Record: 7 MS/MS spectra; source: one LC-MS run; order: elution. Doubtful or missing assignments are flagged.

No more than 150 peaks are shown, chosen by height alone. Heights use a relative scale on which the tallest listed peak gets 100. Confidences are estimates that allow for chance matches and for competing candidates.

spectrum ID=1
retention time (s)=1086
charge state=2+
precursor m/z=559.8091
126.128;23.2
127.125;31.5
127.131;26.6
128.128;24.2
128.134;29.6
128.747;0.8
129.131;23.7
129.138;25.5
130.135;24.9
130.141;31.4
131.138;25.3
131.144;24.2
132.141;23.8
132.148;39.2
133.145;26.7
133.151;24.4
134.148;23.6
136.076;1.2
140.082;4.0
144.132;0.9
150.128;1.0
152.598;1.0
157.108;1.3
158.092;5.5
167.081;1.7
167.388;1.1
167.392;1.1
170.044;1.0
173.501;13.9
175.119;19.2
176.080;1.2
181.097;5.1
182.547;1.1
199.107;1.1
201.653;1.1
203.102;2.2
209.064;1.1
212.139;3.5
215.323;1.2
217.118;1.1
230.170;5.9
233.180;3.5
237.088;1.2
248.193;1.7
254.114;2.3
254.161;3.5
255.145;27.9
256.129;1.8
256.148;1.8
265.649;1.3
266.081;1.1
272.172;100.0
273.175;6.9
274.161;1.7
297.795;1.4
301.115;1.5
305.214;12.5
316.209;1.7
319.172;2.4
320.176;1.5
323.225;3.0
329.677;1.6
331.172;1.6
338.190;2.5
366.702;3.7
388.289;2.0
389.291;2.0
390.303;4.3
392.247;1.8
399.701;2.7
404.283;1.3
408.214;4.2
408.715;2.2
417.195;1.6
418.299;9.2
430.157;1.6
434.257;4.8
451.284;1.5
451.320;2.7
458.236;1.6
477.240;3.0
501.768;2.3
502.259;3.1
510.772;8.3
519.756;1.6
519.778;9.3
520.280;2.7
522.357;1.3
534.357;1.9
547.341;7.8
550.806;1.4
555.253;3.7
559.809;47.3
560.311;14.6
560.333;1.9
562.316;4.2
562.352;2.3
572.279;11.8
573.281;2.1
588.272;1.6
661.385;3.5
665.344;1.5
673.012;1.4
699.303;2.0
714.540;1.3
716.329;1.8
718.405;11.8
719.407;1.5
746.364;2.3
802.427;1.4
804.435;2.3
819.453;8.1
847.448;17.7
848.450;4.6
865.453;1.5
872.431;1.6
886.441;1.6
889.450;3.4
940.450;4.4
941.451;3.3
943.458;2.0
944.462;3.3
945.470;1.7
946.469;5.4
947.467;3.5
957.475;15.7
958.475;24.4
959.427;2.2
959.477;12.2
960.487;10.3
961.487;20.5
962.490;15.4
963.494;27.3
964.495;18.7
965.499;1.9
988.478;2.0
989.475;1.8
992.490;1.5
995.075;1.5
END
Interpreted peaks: 175.119 y1, 272.172 y2, 458.236 y4, 572.279 y5, 418.299 b1, 547.341 b2, 661.385 b3, 718.405 b4, 847.448 b5, 157.108 y1-H2O, 158.092 y1-NH3, 254.161 y2-H2O, 255.145 y2-NH3, 555.253 y5-NH3, 390.303 a1, 819.453 a5, 550.806 precursor-H2O²⁺, 559.809 precursor²⁺, 301.115 int. ENG, 430.157 int. ENGE, 305.214 intact tag, 126.128 reporter ion, 127.125 reporter ion, 127.131 reporter ion, 128.128 reporter ion, 128.134 reporter ion, 129.131 reporter ion, 129.138 reporter ion, 130.135 reporter ion, 130.141 reporter ion, 131.138 reporter ion, 131.144 reporter ion, 132.141 reporter ion, 132.148 reporter ion, 133.145 reporter ion, 133.151 reporter ion, 134.148 reporter ion, 256.148 y2-NH3+i, 273.175 y2+i, 560.311 precursor²⁺+i, 573.281 y5+i, 719.407 b4+i, 848.450 b5+i
Putative IDs: {"(tmtpro)-LENGEPR": "75%"}

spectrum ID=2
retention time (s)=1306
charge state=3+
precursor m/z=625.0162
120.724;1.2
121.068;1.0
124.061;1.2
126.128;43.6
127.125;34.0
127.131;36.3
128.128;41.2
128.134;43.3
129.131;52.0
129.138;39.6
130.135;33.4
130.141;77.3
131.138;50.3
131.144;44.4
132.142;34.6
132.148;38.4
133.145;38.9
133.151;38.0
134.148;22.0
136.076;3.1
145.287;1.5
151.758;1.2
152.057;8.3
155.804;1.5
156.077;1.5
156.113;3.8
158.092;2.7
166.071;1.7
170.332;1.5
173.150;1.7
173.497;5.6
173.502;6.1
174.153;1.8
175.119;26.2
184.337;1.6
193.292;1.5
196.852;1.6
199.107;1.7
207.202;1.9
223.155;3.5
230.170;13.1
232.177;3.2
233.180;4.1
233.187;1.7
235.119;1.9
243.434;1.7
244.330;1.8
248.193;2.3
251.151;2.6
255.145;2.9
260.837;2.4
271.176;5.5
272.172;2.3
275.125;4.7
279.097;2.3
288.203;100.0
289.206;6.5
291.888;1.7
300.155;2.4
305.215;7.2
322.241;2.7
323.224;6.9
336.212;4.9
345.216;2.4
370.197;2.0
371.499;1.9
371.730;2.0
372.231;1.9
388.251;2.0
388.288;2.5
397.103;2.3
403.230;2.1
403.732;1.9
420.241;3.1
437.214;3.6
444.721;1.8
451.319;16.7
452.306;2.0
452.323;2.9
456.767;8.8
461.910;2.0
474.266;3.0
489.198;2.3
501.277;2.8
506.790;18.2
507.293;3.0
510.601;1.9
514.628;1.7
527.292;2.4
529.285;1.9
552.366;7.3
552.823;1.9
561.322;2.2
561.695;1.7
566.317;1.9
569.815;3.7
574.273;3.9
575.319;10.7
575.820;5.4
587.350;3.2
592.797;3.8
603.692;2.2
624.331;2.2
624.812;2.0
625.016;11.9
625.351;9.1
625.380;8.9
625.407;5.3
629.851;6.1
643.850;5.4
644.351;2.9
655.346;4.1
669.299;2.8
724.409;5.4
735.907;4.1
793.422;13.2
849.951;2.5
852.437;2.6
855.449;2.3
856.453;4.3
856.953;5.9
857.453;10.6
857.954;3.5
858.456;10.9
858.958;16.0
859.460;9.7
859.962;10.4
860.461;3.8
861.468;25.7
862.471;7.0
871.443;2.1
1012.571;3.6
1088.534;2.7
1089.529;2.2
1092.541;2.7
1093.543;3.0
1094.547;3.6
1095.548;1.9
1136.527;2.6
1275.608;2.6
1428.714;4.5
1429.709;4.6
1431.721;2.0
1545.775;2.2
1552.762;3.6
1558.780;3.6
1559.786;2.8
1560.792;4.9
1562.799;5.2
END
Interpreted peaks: 175.119 y1, 288.203 y2, 403.230 y3, 474.266 y4, 587.350 y5, 724.409 y6, 861.468 y7, 1136.527 y9, 1012.571 b3, 506.790 b3²⁺, 575.319 b4²⁺, 643.850 b5²⁺, 735.907 b7²⁺, 793.422 b8²⁺, 158.092 y1-NH3, 271.176 y2-NH3, 566.317 b4-H2O²⁺, 625.016 precursor³⁺, 223.155 int. HI-CO, 251.151 int. HI, 275.125 int. HH, 300.155 int. IAD, 437.214 int. HIAD, 305.215 intact tag, 126.128 reporter ion, 127.125 reporter ion, 127.131 reporter ion, 128.128 reporter ion, 128.134 reporter ion, 129.131 reporter ion, 129.138 reporter ion, 130.135 reporter ion, 130.141 reporter ion, 131.138 reporter ion, 131.144 reporter ion, 132.142 reporter ion, 132.148 reporter ion, 133.145 reporter ion, 133.151 reporter ion, 134.148 reporter ion, 289.206 y2+i, 507.293 b3²⁺+i, 575.820 b4²⁺+i, 625.351 precursor³⁺+i, 644.351 b5²⁺+i, 862.471 y7+i
Putative IDs: {"(tmtpro)-K(tmtpro)C(cam)DHHIADLR": "99%"}
Monoisotopic mass: 1872.0285 Da
Share of listed intensity explained: 72%
Bond coverage: 8 of 9
Source protein: Growth arrest-specific protein 7 (Gas7, O55148)
Residues the ladder does not order: C2-D3

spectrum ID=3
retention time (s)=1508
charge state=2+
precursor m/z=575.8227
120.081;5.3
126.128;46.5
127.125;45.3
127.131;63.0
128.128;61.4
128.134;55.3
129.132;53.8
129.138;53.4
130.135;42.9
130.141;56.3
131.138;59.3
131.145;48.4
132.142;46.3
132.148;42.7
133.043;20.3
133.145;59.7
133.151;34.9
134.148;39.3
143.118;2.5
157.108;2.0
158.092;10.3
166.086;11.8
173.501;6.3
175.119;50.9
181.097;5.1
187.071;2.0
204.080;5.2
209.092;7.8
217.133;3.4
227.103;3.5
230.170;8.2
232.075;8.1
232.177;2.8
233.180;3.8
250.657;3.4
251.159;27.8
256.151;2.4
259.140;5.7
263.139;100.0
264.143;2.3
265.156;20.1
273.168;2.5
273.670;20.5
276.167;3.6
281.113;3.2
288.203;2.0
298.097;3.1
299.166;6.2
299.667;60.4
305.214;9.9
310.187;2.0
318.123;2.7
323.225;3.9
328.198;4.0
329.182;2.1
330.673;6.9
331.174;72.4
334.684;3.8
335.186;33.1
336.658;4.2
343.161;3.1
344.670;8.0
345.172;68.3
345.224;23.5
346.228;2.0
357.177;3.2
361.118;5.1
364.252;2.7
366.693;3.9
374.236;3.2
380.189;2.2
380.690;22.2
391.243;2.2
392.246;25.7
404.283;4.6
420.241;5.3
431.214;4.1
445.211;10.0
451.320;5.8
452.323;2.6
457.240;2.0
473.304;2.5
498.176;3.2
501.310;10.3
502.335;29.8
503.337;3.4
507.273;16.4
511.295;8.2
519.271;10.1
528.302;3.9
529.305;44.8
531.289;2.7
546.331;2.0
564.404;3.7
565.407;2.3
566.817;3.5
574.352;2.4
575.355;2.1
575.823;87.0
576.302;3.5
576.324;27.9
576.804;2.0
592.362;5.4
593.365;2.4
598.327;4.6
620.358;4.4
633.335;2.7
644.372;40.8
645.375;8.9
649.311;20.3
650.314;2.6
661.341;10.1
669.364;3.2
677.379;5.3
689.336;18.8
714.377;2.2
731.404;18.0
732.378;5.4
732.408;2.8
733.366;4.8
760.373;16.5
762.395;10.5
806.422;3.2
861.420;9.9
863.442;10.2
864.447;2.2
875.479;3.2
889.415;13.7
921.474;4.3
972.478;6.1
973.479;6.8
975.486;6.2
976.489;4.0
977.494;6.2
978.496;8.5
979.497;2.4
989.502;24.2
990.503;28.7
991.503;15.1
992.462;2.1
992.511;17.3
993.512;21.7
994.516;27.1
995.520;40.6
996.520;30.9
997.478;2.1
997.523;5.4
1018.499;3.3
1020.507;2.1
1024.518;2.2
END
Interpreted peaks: 175.119 y1, 276.167 y2, 502.335 y4, 731.404 y6, 420.241 b1, 649.311 b3, 762.395 b4, 875.479 b5, 157.108 y1-H2O, 158.092 y1-NH3, 259.140 y2-NH3, 714.377 y6-NH3, 392.246 a1, 566.817 precursor-H2O²⁺, 575.823 precursor²⁺, 305.214 intact tag, 126.128 reporter ion, 127.125 reporter ion, 127.131 reporter ion, 128.128 reporter ion, 128.134 reporter ion, 129.132 reporter ion, 129.138 reporter ion, 130.135 reporter ion, 130.141 reporter ion, 131.138 reporter ion, 131.145 reporter ion, 132.142 reporter ion, 132.148 reporter ion, 133.145 reporter ion, 133.151 reporter ion, 134.148 reporter ion, 503.337 y4+i, 576.324 precursor²⁺+i, 650.314 b3+i, 732.408 y6+i
Putative IDs: {"(tmtpro)-DNDLITR": "30%"}

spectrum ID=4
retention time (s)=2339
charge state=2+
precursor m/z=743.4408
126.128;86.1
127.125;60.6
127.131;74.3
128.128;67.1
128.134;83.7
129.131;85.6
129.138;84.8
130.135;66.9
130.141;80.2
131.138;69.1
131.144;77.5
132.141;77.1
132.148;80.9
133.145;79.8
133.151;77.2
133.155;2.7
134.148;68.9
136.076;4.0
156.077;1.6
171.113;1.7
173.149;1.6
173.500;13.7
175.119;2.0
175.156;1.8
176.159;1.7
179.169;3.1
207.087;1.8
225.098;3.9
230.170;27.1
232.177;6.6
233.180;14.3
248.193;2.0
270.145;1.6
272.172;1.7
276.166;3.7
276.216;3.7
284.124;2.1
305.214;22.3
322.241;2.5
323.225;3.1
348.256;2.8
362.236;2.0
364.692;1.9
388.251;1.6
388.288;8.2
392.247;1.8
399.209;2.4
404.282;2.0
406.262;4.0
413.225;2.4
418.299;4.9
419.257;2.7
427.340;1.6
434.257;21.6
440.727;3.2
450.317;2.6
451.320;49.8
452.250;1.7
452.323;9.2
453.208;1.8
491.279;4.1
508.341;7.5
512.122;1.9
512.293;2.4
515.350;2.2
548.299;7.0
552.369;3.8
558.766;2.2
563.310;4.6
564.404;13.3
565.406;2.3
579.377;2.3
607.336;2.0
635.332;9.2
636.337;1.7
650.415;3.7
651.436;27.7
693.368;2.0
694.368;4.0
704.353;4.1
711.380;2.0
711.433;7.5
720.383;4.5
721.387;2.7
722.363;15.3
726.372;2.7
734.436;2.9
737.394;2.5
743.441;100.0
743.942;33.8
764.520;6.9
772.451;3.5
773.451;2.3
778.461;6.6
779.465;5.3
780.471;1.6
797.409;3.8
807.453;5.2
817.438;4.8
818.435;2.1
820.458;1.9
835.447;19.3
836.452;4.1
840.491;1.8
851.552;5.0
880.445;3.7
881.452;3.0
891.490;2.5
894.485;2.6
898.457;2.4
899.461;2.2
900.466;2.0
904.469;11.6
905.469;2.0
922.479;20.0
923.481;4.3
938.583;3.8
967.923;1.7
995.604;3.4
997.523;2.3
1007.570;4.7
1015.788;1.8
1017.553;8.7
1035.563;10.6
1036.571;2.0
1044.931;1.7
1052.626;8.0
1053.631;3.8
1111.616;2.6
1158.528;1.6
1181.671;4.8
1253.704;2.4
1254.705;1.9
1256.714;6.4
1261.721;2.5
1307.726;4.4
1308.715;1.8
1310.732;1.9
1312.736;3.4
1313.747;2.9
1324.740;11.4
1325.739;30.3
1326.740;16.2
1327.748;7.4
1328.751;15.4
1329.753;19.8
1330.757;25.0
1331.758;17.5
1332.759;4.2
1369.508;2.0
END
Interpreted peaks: 451.320 y1, 564.404 y2, 651.436 y3, 764.520 y4, 851.552 y5, 938.583 y6, 995.604 y7, 1052.626 y8, 434.257 b1, 491.279 b2, 548.299 b3, 635.332 b4, 722.363 b5, 835.447 b6, 922.479 b7, 1035.563 b8, 704.353 b5-H2O, 817.438 b6-H2O, 904.469 b7-H2O, 1017.553 b8-H2O, 406.262 a1, 607.336 a4, 694.368 a5, 807.453 a6, 894.485 a7, 1007.570 a8, 734.436 precursor-H2O²⁺, 743.441 precursor²⁺, 305.214 intact tag, 126.128 reporter ion, 127.125 reporter ion, 127.131 reporter ion, 128.128 reporter ion, 128.134 reporter ion, 129.131 reporter ion, 129.138 reporter ion, 130.135 reporter ion, 130.141 reporter ion, 131.138 reporter ion, 131.144 reporter ion, 132.141 reporter ion, 132.148 reporter ion, 133.145 reporter ion, 133.151 reporter ion, 133.155 reporter ion, 134.148 reporter ion, 452.323 y1+i, 565.406 y2+i, 636.337 b4+i, 743.942 precursor²⁺+i, 818.435 b6-H2O+i, 836.452 b6+i, 905.469 b7-H2O+i, 923.481 b7+i, 1036.571 b8+i, 1053.631 y8+i
Putative IDs: {"(tmtpro)-EGGSSLSIK(tmtpro)": "99%"}
Monoisotopic mass: 1484.8696 Da
Share of listed intensity explained: 79%
Bond coverage: 8 of 8
Residues the ladder does not order: none

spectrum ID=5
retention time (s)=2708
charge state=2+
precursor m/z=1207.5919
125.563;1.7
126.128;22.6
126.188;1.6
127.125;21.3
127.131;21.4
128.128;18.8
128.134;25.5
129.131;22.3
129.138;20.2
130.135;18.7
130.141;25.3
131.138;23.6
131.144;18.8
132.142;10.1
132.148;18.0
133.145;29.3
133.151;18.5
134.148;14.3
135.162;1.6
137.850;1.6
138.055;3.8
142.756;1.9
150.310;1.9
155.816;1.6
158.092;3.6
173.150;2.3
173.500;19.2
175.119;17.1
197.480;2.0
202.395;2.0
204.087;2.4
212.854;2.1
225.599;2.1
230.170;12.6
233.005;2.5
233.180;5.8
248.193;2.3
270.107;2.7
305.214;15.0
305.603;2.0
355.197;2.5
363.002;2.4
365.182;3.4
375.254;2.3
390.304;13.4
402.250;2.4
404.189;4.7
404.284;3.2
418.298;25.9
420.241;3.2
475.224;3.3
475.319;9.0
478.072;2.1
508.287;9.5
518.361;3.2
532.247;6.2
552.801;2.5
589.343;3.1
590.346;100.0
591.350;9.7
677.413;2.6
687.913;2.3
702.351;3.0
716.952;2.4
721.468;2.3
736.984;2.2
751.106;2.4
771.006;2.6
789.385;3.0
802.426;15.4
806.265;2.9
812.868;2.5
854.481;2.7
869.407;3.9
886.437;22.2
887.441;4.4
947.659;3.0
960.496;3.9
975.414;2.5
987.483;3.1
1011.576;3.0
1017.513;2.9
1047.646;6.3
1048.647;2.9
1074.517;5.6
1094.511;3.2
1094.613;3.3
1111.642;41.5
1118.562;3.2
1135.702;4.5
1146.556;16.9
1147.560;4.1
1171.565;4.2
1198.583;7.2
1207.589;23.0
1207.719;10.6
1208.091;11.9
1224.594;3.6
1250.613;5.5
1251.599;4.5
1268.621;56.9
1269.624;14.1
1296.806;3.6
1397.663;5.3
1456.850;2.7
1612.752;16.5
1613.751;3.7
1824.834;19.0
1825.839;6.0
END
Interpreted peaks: 175.119 y1, 404.189 y4, 475.224 y5, 532.247 y6, 702.351 y8, 789.385 y9, 886.437 y10, 987.483 y11, 1074.517 y12, 1171.565 y13, 1268.621 y14, 1397.663 y15, 1612.752 y18, 1824.834 y20, 418.298 b1, 475.319 b2, 590.346 b3, 802.426 b5, 960.496 b7, 1017.513 b8, 1146.556 b9, 158.092 y1-NH3, 869.407 y10-NH3, 1250.613 y14-H2O, 1251.599 y14-NH3, 390.304 a1, 1118.562 a9, 1198.583 precursor-H2O²⁺, 1207.589 precursor²⁺, 270.107 int. GDP, 355.197 int. PSGL, 305.214 intact tag, 126.128 reporter ion, 127.125 reporter ion, 127.131 reporter ion, 128.128 reporter ion, 128.134 reporter ion, 129.131 reporter ion, 129.138 reporter ion, 130.135 reporter ion, 130.141 reporter ion, 131.138 reporter ion, 131.144 reporter ion, 132.142 reporter ion, 132.148 reporter ion, 133.145 reporter ion, 133.151 reporter ion, 134.148 reporter ion, 135.162 reporter ion, 591.350 b3+i, 887.441 y10+i, 1147.560 b9+i, 1208.091 precursor²⁺+i, 1269.624 y14+i, 1613.751 y18+i, 1825.839 y20+i
Putative IDs: {"(tmtpro)-LGDPDGTGEPPSTPSGLGAGGDR": "99%"}
Monoisotopic mass: 2413.1682 Da
Share of listed intensity explained: 78%
Bond coverage: 17 of 22
Source protein: DM1 locus, WD repeat containing (Dmwd, F1M3D2)
Residues the ladder does not order: P4-D5, G6-T7, G16-L17, G20-D22

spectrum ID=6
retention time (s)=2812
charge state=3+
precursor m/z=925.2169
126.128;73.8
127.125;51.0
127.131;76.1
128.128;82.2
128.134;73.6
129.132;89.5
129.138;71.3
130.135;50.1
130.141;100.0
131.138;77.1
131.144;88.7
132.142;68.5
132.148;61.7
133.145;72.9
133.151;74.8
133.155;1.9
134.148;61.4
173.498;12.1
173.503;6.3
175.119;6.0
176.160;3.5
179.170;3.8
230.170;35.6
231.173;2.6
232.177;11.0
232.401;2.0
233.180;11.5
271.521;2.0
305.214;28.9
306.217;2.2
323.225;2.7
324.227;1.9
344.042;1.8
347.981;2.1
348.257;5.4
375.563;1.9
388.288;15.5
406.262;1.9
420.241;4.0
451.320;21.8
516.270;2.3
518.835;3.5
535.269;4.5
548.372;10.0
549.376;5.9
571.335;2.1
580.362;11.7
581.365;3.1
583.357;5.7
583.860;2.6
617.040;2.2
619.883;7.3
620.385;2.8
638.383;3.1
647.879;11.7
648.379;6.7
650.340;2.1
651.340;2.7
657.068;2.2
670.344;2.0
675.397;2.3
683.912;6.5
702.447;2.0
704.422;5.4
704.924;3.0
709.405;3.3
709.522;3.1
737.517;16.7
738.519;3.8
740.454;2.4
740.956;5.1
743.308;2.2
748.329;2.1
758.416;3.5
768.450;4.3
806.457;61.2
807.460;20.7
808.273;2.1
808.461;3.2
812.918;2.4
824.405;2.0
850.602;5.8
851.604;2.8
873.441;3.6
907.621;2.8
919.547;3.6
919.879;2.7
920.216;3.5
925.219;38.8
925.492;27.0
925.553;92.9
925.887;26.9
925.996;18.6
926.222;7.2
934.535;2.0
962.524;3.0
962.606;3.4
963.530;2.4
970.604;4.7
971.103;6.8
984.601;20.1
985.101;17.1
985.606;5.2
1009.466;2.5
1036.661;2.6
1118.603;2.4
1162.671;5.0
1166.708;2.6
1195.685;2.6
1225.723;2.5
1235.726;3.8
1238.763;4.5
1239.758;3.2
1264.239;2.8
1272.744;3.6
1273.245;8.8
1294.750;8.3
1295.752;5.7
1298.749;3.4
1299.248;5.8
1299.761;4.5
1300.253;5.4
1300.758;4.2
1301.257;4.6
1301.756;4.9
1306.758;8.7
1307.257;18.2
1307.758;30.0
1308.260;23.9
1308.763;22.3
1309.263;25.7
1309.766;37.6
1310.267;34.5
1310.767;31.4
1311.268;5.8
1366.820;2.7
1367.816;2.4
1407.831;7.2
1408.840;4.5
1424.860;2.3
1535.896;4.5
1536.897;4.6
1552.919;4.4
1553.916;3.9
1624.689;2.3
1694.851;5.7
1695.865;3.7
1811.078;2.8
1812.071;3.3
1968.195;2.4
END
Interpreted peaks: 451.320 y1, 580.362 y2, 709.405 y3, 806.457 y4, 1238.763 y5, 619.883 y5²⁺, 1366.820 y6, 683.912 y6²⁺, 740.454 y7²⁺, 962.524 y11²⁺, 737.517 b1, 850.602 b2, 907.621 b3, 1036.661 b4, 518.835 b4²⁺, 583.357 b5²⁺, 1294.750 b6, 647.879 b6²⁺, 1407.831 b7, 704.422 b7²⁺, 1535.896 b8, 768.450 b8²⁺, 1968.195 b9, 984.601 b9²⁺, 675.397 y6-NH3²⁺, 709.522 a1, 919.547 precursor-NH3³⁺, 925.219 precursor³⁺, 305.214 intact tag, 126.128 reporter ion, 127.125 reporter ion, 127.131 reporter ion, 128.128 reporter ion, 128.134 reporter ion, 129.132 reporter ion, 129.138 reporter ion, 130.135 reporter ion, 130.141 reporter ion, 131.138 reporter ion, 131.144 reporter ion, 132.142 reporter ion, 132.148 reporter ion, 133.145 reporter ion, 133.151 reporter ion, 133.155 reporter ion, 134.148 reporter ion, 306.217 intact tag+i, 581.365 y2+i, 583.860 b5²⁺+i, 620.385 y5²⁺+i, 648.379 b6²⁺+i, 704.924 b7²⁺+i, 738.519 b1+i, 807.460 y4+i, 808.461 y4+2i, 851.604 b2+i, 919.879 precursor-NH3³⁺+i, 920.216 precursor-NH3³⁺+2i, 925.553 precursor³⁺+i, 925.887 precursor³⁺+2i, 926.222 precursor³⁺+3i, 985.101 b9²⁺+i, 985.606 b9²⁺+2i, 1239.758 y5+i, 1295.752 b6+i, 1367.816 y6+i, 1408.840 b7+i, 1536.897 b8+i
Putative IDs: {"(tmtpro)-K(tmtpro)IGEEEIQK(tmtpro)PEEK(tmtpro)": "99%"}
Monoisotopic mass: 2772.6379 Da
Share of listed intensity explained: 74%
Bond coverage: 12 of 12
Source protein: Splicing factor 3A subunit 1 (Sf3a1, D3ZQM0)
Residues the ladder does not order: none

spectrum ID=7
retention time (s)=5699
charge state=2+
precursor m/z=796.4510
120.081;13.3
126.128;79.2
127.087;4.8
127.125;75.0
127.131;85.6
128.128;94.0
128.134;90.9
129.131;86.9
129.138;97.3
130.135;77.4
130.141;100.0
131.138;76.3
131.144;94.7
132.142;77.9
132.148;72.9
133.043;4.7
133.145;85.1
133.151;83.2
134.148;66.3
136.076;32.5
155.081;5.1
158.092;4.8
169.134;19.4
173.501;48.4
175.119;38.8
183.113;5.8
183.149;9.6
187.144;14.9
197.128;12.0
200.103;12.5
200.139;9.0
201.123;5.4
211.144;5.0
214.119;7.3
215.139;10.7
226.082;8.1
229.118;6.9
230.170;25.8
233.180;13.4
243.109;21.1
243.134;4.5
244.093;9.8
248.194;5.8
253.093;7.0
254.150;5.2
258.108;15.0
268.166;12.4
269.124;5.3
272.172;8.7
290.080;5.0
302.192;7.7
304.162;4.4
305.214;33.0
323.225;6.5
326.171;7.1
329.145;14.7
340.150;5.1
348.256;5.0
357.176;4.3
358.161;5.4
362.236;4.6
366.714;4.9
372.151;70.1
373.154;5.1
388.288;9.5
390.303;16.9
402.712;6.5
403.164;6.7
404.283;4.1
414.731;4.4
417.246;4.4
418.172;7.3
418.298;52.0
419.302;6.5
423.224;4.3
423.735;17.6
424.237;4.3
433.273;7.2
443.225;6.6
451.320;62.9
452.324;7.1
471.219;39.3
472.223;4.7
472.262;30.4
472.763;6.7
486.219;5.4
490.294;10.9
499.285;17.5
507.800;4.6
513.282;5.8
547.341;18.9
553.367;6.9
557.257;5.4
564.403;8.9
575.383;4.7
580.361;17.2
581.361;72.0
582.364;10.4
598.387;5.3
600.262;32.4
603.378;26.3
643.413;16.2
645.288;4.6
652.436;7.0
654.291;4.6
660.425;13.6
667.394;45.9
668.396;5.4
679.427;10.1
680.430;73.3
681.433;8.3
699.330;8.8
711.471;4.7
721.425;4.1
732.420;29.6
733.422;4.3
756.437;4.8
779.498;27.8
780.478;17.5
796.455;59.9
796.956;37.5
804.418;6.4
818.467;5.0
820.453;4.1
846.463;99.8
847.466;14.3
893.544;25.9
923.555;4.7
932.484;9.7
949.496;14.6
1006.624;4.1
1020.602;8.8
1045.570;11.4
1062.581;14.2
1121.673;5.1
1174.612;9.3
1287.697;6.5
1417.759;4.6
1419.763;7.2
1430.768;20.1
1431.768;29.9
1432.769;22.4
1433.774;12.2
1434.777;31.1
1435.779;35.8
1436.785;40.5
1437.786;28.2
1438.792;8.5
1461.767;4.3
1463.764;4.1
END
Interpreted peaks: 175.119 y1, 304.162 y2, 417.246 y3, 643.413 y5, 932.484 y7, 1045.570 y8, 1174.612 y9, 418.298 b1, 547.341 b2, 660.425 b3, 820.453 b4, 949.496 b5, 1062.581 b6, 158.092 y1-NH3, 390.303 a1, 796.455 precursor²⁺, 133.043 Imm-C(cam), 305.214 intact tag, 126.128 reporter ion, 127.125 reporter ion, 127.131 reporter ion, 128.128 reporter ion, 128.134 reporter ion, 129.131 reporter ion, 129.138 reporter ion, 130.135 reporter ion, 130.141 reporter ion, 131.138 reporter ion, 131.144 reporter ion, 132.142 reporter ion, 132.148 reporter ion, 133.145 reporter ion, 133.151 reporter ion, 134.148 reporter ion, 419.302 b1+i, 796.956 precursor²⁺+i
Putative IDs: {"(tmtpro)-LEIC(cam)ELLLER": "90%"}
Monoisotopic mass: 1590.8976 Da
Share of listed intensity explained: 51%
Bond coverage: 9 of 9
Source protein: Protein TANC1 (Tanc1, Q6F6B3)
Residues the ladder does not order: none

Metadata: Origin (species): Rattus norvegicus. Experimental condition: material: whole brain. Digestion: trypsin. Spectra from Orbitrap Fusion, fragmentation method HCD.